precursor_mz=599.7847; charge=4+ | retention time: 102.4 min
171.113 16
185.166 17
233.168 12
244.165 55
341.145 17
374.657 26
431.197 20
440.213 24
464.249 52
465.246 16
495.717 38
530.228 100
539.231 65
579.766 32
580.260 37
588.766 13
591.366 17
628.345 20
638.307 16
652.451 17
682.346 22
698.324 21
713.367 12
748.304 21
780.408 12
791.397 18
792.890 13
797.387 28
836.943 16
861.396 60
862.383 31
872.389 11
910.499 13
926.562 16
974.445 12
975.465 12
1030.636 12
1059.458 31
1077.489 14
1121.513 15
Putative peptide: HTHEGDALESVVFIYSM[+15.9949]PGYK (0.90)
Modified residues: oxidation on M17
Backbone bonds with an ion: 8 of 20
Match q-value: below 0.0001
Protein's organism: Mus musculus
Precursor neutral mass: 2395.110 Da
Residues whose order the peaks leave open: H1-A7, F13-Y15, S16-M17, P18-K21
Peak labels: 530.228 = b10-H2O^2, 539.231 = b10^2, 861.396 = b8, 464.249 = y4, 495.717 = b9^2, 579.766 = b11-H2O^2, 1059.458 = b10-H2O, 797.387 = y7-CH4SO, 374.657 = b7^2, 748.304 = b7, 698.324 = y6, 431.197 = b8^2, 341.145 = y6-NH3^2, 638.307 = b12^2, 1121.513 = y9, 588.766 = b11^2

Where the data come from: The sample originates from Mus musculus. Proteolysis: trypsin. Instrument: Orbitrap Exploris 480, HCD.